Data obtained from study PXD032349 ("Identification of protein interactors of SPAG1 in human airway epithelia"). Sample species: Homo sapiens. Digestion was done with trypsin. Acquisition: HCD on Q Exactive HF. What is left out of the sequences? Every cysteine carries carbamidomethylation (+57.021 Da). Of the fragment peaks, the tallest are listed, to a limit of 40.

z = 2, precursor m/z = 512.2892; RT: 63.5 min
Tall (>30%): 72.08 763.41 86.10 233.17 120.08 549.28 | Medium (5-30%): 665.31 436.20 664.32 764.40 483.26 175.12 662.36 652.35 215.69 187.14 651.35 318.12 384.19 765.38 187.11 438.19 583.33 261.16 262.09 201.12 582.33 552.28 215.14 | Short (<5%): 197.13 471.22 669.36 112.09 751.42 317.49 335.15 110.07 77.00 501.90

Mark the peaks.
mz,ion
175.12,y1 +R
436.20,y3 +CT
549.28,y4 +L
662.36,y5 +I
763.41,y6 +T
261.16,b2 +FI
233.17,a2
187.14,int(IT-CO)
197.13,int(IT-H2O)
215.14,int(IT)
262.09,int(CT)
86.10,Imm-L/I
112.09,Imm-R-NH3
120.08,Imm-F

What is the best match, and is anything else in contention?
FITILCTR, probability 99%

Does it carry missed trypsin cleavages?
It has none.

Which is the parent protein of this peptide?
Annexin A8 (ANXA8, P13928), residues 201 to 208 (not unique: other genes encoding it, 1).